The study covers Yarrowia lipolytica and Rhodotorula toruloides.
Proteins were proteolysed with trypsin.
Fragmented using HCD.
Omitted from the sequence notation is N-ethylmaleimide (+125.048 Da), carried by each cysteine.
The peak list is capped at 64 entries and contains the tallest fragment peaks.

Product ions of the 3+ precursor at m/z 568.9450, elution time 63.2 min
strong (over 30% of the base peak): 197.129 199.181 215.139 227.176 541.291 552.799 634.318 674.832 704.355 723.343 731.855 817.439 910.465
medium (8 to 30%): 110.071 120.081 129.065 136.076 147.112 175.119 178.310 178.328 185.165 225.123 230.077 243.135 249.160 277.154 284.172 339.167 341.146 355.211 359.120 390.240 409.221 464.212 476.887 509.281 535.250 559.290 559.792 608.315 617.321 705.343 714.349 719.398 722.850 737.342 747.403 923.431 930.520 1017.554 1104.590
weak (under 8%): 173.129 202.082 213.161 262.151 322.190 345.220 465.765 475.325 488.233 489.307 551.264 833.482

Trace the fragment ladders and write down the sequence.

The precursor sits at m/z 568.9450 with charge 3+, so the neutral mass is 1703.813 Da.

Starting from water plus a proton (19.018), the y series reads from the C-terminus:
y1 147.112: +128.094 = K
y2 284.172: +137.060 = H
y3 355.211: +71.039 = A
y4 541.291: +186.080 = W
y5 704.355: +163.064 = Y
y6 817.439: +113.084 = L/I
y7 930.520: +113.081 = L/I
y8 1017.554: +87.034 = S
y9 1104.590: +87.036 = S
Spacing between the final y ion and MH+: 600.23 = a stretch of undetermined residues

Partial sequence: <600.23>SSLLYWAHK. L stands for leucine or isoleucine, which have the same mass.

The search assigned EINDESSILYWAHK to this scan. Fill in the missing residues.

600.23 = EINDE (calculated 600.239)
Whole peptide: calculated 1703.816 Da, measured 1703.813.

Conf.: 99%
Peak identities: 817.439 (y6), 215.139 (a2), 704.355 (y5), 731.855 (y12 2+), 541.291 (y4), 674.832 (y11 2+), 723.343 (y12-NH3 2+), 552.799 (y9 2+), 199.181 (IL-CO internal), 227.176 (IL internal), 1104.590 (y9), 390.240 (ILY internal), 608.315 (y10-H2O 2+), 230.077 (ND internal), 1017.554 (y8), 136.076 (immonium Y), 930.520 (y7), 284.172 (y2), 355.211 (y3), 617.321 (y10 2+), 225.123 (b2-H2O), 147.112 (y1), 359.120 (NDE internal), 722.850 (y12-H2O 2+), 409.221 (y6 2+), 339.167 (b3-H2O), 509.281 (y8 2+), 277.154 (LY internal), 243.135 (b2), 249.160 (LY-CO internal), 110.071 (immonium H), 465.765 (y7 2+), 202.082 (ND-CO internal)